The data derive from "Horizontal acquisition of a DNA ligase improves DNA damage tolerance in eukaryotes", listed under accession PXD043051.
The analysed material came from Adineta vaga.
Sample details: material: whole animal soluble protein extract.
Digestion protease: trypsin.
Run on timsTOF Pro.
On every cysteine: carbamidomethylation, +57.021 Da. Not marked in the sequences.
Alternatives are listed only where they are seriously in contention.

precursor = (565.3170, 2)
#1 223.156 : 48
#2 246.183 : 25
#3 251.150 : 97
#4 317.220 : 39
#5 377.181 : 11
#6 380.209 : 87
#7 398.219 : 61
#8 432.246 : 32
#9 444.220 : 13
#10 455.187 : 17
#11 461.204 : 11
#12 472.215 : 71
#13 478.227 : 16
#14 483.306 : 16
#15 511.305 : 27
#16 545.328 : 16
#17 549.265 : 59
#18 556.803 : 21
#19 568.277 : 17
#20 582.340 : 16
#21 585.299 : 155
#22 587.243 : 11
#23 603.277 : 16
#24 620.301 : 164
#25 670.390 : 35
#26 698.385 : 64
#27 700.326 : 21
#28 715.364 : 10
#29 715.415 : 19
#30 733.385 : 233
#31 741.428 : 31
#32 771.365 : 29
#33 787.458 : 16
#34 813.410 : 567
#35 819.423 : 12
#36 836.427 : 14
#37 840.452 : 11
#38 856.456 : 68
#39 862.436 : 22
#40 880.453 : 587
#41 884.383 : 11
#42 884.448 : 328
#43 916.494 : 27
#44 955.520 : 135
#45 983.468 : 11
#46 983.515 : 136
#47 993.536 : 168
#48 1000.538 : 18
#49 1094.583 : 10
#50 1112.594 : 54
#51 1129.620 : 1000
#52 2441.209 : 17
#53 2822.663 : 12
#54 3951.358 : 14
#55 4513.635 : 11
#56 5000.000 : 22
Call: GREEIIDAVK [65%]; alternatively GREELIDAVK [35%]
Leucine and isoleucine cannot be told apart here.
Peak annotations for the first candidate: 246.183 y2, 317.220 y3, 432.246 y4, 444.220 a4, 455.187 b4-NH3, 472.215 b4, 545.328 y5, 556.803 parent-NH3²⁺, 568.277 b5-NH3, 585.299 b5, 670.390 a6, 698.385 b6, 787.458 y7, 813.410 b7, 856.456 a8, 884.448 b8, 916.494 y8, 955.520 a9, 983.515 b9, 1129.620 parent
Likely interfering peptide: HLFIAATSDR [z=2] - 251.150 b2, 398.219 b3, 478.227 y4, 511.305 b4, 549.265 y5, 582.340 b5, 620.301 y6, 733.385 y7, 880.453 y8, 993.536 y9